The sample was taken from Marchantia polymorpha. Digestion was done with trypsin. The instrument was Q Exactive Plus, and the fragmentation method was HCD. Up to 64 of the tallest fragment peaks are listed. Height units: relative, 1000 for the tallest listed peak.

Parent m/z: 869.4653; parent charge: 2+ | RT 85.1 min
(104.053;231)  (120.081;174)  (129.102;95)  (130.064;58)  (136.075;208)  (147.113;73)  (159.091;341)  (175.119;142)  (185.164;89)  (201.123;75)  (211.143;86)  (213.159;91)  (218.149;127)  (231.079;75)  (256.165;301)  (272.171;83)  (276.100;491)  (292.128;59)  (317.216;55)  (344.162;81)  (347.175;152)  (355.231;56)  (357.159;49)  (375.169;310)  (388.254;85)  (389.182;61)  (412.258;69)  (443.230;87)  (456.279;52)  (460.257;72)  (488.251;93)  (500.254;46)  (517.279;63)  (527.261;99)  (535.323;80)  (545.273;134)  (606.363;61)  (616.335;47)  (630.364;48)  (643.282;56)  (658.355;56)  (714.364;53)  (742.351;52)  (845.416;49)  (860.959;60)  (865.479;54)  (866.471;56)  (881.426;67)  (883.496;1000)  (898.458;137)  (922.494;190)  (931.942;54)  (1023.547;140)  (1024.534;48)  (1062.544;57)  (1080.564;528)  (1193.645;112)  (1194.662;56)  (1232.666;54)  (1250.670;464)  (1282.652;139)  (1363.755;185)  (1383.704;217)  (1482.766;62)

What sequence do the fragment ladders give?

The neutral mass of the precursor (m/z 869.4653, 2+) is 1736.916 Da.

y fragments, read from the C-terminus, starting with one water and one proton (19.018):
y1 147.113: +128.095 = K
y2 218.149: +71.036 = A
y3 317.216: +99.067 = V
y4 388.254: +71.038 = A
y5 535.323: +147.069 = F
y6 606.363: +71.040 = A
y 865.479: +259.116 = a gap consistent with C(+57.02) + V, or K + M, or M + Q
y 922.494: +57.015 = G
y 1023.547: +101.053 = T
y 1080.564: +57.017 = G
y 1193.645: +113.081 = L/I
y 1250.670: +57.025 = G
y 1363.755: +113.085 = L/I
Gap from the last y ion to MH+: 374.17 = an open gap

b series read N-terminus first; origin at a proton (1.007):
b 276.100: +275.093 = a gap consistent with M(+15.99) + Q
b 375.169: +99.069 = V
b 488.251: +113.082 = L/I
b 545.273: +57.022 = G
b 658.355: +113.082 = L/I

Combined: [275.093 Da]VLGLGTG[259.116 Da]AFAVAK. These steps give only the mass of each gap. L stands for leucine or isoleucine, which have the same mass.

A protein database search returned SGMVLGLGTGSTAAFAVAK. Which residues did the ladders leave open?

275.093 Da is SGM, whose residues add up to 275.094.
259.116 Da is STA, whose residues add up to 259.117.
The whole peptide comes to 1736.913 Da, against 1736.916 measured.

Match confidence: firm, 99%
Identified fragments: y1 = 147.113; y2 = 218.149; y3 = 317.216; y4 = 388.254; y5 = 535.323; y6 = 606.363; y9 = 865.479; y10 = 922.494; y11 = 1023.547; y12 = 1080.564; y13 = 1193.645; y14 = 1250.670; y15 = 1363.755; b3 = 276.100; b4 = 375.169; b5 = 488.251; b6 = 545.273; b7 = 658.355; y1-H2O = 129.102; y2-NH3 = 201.123; y14-H2O = 1232.666; b4-H2O = 357.159; b6-H2O = 527.261; a4 = 347.175; a5 = 460.257; a6 = 517.279; a7 = 630.364; int VL-CO = 185.164; int VL = 213.159; imm M = 104.053; imm F = 120.081